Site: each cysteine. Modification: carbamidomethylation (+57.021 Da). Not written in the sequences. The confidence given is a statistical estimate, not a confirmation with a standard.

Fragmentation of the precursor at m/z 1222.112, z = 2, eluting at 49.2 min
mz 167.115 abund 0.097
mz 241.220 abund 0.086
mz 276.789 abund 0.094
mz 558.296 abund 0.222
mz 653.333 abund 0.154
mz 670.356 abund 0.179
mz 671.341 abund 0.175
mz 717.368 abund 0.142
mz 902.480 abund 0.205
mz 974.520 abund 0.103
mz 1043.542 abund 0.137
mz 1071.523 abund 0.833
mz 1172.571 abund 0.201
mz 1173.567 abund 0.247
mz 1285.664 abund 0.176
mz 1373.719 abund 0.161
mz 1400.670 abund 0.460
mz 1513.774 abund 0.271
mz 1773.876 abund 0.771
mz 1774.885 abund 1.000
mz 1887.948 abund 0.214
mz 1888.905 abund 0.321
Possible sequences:
1. LGGVTQNPYLN[Deamidated]LTPETWYFTK, probability 0.90
Modified residues: deamidation on N11; Theoretical neutral mass: 2442.2107 Da; Intensity explained: 78%; Bond coverage: 8 of 20; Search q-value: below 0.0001; Source protein: Periplasmic oligopeptide-binding protein (oppA, A0A0D8FXN5); Location: 606-626
Fragment assignments: y4 = 558.296, y8 = 1071.523, y9 = 1172.571, y10 = 1285.664, y11 = 1400.670, y12 = 1513.774, y14 = 1773.876, y15 = 1887.948, b7 = 670.356, b10 = 1043.542, b7-NH3 = 653.333, y9 13C = 1173.567, y14 13C = 1774.885

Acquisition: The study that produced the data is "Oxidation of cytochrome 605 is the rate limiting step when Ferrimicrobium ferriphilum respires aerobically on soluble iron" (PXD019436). Species sampled: Ferrimicrobium acidiphilum DSM 19497. Experimental condition: strain: DSM 19497; material: cells. Digestion of the proteins employed trypsin. Peptides were fragmented with HCD and the spectra were recorded on Orbitrap Fusion.